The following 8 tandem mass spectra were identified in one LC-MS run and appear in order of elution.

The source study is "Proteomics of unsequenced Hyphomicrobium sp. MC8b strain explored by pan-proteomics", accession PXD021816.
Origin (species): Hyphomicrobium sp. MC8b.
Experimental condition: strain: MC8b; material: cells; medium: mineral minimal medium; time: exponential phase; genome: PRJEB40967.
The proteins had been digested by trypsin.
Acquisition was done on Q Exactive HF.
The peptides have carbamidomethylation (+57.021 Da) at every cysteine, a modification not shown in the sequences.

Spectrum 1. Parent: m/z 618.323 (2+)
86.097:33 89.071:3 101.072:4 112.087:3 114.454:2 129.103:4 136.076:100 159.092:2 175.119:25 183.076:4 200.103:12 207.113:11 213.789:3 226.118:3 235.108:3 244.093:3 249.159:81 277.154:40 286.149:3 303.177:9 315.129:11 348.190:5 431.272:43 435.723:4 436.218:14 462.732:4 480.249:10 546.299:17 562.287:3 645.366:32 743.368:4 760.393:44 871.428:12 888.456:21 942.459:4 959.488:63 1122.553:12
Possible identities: {"LYAQDVDKQR": 0.99}
Intensity explained: 96%
Peak identities: 175.119 y1 +R, 303.177 y2 +Q, 431.272 y3 +K, 546.299 y4 +D, 645.366 y5 +V, 760.393 y6 +D, 888.456 y7 +Q, 959.488 y8 +A, 480.249 y8^2+, 1122.553 y9 +Y, 277.154 b2 +LY, 348.190 b3 +A, 286.149 y2-NH3, 743.368 y6-NH3, 871.428 y7-NH3, 435.723 y7-H2O^2+, 436.218 y7-NH3^2+, 942.459 y8-NH3, 249.159 a2, 200.103 internal AQ, 207.113 internal YA-CO, 235.108 internal YA, 244.093 internal QD, 315.129 internal AQD, 86.097 immonium L/I, 101.072 immonium Q, 112.087 immonium R-NH3, 136.076 immonium Y

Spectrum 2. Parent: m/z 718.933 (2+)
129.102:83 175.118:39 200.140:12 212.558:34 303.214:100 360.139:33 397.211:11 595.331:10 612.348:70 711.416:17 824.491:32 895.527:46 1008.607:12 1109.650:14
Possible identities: {"AKQTLALVPPDKR": 0.99}
Intensity explained: 69%
Peak identities: 175.118 y1 +R, 303.214 y2 +K, 612.348 y5 +PPD, 711.416 y6 +V, 824.491 y7 +L, 895.527 y8 +A, 1008.607 y9 +L, 1109.650 y10 +T, 200.140 b2 +AK, 595.331 y5-NH3

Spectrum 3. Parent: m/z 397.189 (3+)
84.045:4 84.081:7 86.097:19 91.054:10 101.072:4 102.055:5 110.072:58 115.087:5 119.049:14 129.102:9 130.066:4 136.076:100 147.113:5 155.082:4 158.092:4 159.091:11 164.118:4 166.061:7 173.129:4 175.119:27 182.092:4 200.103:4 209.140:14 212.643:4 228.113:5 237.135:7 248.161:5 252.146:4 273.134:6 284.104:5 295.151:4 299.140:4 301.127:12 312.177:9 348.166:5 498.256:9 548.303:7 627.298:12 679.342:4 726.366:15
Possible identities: {"YYHVEWHR": 0.99}
Intensity explained: 68%
Peak identities: 175.119 y1 +R, 312.177 y2 +H, 498.256 y3 +W, 627.298 y4 +E, 726.366 y5 +V, 158.092 y1-NH3, 295.151 y2-NH3, 299.140 a2, 209.140 internal HV-CO, 237.135 internal HV, 273.134 internal YH-CO, 301.127 internal YH, 84.045 immonium E-H2O, 102.055 immonium E, 110.072 immonium H, 136.076 immonium Y, 159.091 immonium W

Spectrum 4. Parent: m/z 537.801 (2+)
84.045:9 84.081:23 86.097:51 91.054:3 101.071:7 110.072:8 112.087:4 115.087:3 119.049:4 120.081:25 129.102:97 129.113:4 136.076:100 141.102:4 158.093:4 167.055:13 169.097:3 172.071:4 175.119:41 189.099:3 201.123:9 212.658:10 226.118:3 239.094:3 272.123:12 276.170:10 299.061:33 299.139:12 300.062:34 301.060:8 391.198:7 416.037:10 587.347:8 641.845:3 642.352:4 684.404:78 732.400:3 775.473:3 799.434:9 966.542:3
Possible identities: {"FKDPGLLER": 0.95}
Intensity explained: 41%
Peak identities: 175.119 y1 +R, 587.347 y5, 684.404 y6 +P, 799.434 y7 +D, 276.170 b2 +FK, 391.198 b3 +D, 158.093 y1-NH3, 84.045 immonium E-H2O, 84.081 immonium K-NH3, 86.097 immonium L/I, 112.087 immonium R-NH3, 120.081 immonium F, 129.113 immonium R

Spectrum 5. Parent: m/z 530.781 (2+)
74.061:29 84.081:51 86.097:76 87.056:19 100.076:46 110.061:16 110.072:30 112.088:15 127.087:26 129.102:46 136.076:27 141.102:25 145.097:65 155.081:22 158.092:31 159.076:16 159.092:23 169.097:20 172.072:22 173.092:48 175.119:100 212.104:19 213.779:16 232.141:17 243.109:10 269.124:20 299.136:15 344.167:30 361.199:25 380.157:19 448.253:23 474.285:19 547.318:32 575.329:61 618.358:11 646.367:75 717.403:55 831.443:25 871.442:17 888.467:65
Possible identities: {"ATGNAATLWR": 0.99}
Intensity explained: 64%
Peak identities: 175.119 y1 +R, 361.199 y2 +W, 474.285 y3 +L, 575.329 y4 +T, 646.367 y5 +A, 717.403 y6 +A, 831.443 y7 +N, 888.467 y8 +G, 173.092 b2 +AT, 158.092 y1-NH3, 871.442 y8-NH3, 155.081 b2-H2O, 212.104 b3-H2O, 145.097 a2, 159.076 internal TG, 172.072 internal GN, 243.109 internal GNA, 74.061 immonium T, 86.097 immonium L/I, 87.056 immonium N, 112.088 immonium R-NH3, 159.092 immonium W

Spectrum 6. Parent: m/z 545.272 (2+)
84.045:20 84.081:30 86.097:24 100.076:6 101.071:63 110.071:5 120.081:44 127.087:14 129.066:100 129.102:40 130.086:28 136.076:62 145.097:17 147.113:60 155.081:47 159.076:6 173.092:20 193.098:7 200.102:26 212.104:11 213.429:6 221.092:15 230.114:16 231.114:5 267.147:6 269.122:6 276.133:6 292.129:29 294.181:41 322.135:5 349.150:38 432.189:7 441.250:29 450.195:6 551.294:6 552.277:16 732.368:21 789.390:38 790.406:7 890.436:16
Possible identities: {"AGATGYQFFK": 0.99}
Intensity explained: 90%
Peak identities: 147.113 y1 +K, 294.181 y2 +F, 441.250 y3 +F, 732.368 y5 +YQ, 789.390 y6 +G, 890.436 y7 +T, 129.066 b2 +AG, 200.102 b3 +A, 129.102 y1-H2O, 130.086 y1-NH3, 551.294 y4-H2O, 552.277 y4-NH3, 101.071 a2, 145.097 internal AT-CO, 155.081 internal AT-H2O, 159.076 internal TG, 173.092 internal AT, 193.098 internal GY-CO, 212.104 internal GAT-H2O, 221.092 internal GY, 230.114 internal GAT, 276.133 internal QF, 292.129 internal YQ, 349.150 internal GYQ, 450.195 internal TGYQ, 84.045 immonium Q-NH3, 84.081 immonium K-NH3, 120.081 immonium F, 136.076 immonium Y

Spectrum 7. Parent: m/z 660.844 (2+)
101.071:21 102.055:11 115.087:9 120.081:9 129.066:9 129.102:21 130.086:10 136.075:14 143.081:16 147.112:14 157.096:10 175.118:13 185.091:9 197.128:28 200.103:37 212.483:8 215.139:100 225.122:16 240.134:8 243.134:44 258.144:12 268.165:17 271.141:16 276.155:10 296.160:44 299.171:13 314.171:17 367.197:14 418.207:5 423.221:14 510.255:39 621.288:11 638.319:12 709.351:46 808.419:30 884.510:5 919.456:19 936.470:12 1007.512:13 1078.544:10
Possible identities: {"ELAAQVAQSFEK": 0.99}
Intensity explained: 84%
Peak identities: 147.112 y1 +K, 276.155 y2 +E, 423.221 y3 +F, 510.255 y4 +S, 638.319 y5 +Q, 709.351 y6 +A, 808.419 y7 +V, 936.470 y8 +Q, 1007.512 y9 +A, 1078.544 y10 +A, 243.134 b2 +EL, 314.171 b3 +A, 129.102 y1-H2O, 130.086 y1-NH3, 258.144 y2-H2O, 621.288 y5-NH3, 919.456 y8-NH3, 225.122 b2-H2O, 296.160 b3-H2O, 367.197 b4-H2O, 102.055 a1, 215.139 a2, 115.087 internal AA-CO, 143.081 internal AA, 200.103 internal AQ, 271.141 internal AAQ, 299.171 internal AQV, 101.071 immonium Q, 120.081 immonium F

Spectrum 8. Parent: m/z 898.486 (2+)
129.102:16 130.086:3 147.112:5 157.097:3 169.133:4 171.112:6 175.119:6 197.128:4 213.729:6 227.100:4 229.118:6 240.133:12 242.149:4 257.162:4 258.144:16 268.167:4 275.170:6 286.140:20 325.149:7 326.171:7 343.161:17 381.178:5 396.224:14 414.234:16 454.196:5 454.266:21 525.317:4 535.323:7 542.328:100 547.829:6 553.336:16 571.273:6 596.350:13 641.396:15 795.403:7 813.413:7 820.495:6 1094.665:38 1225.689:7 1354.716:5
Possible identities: {"GDLGVEMPVEKVPGIQK": 0.98}
Intensity explained: 78%
Peak identities: 147.112 y1 +K, 275.170 y2 +Q, 542.328 y5 +PGI, 641.396 y6 +V, 1094.665 y10, 547.829 y10^2+, 1225.689 y11 +M, 286.140 b3 +GDL, 343.161 b4 +G, 571.273 b6 +VE, 129.102 y1-H2O, 130.086 y1-NH3, 257.162 y2-H2O, 325.149 b4-H2O, 258.144 a3, 157.097 internal GV, 169.133 internal PV-CO, 171.112 internal LG, 197.128 internal PV, 229.118 internal DL, 242.149 internal IQ, 268.167 internal PGI, 326.171 internal PVE, 396.224 internal PGIQ, 454.266 internal PVEK, 553.336 internal PVEKV